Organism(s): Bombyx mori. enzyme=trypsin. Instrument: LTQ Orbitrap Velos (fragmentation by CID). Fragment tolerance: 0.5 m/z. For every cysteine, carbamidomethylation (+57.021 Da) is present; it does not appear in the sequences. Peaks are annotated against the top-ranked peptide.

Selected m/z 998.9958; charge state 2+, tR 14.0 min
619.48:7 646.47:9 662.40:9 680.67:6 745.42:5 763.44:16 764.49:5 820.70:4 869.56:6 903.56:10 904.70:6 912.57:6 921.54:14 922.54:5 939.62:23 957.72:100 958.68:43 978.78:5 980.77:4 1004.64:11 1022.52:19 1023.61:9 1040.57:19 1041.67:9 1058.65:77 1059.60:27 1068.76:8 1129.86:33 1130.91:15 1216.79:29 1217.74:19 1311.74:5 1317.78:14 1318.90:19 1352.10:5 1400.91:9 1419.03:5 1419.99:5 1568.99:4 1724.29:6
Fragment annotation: 646.47: y5 | 662.40: b6-H2O | 763.44: b7-H2O | 921.54: b9-H2O | 939.62: b9 or y8-H2O | 957.72: y8 | 958.68: y8 13C | 1022.52: b10-H2O | 1023.61: b10-H2O 13C | 1040.57: b10 | 1058.65: y9 | 1059.60: y9 13C | 1129.86: y10 | 1130.91: y10 13C | 1216.79: y11 | 1217.74: y11 13C | 1317.78: y12 | 1400.91: y13-H2O | 1419.03: y13 | 1419.99: y13 13C
ID: SDFTQTTSATPTLEELQK
Match confidence: 90%
Theoretical neutral mass: 1995.9637 Da
Cleavages seen: 7 of 17
Order not fixed by the main ion series: S1-Q5, P11-L13, E14-K18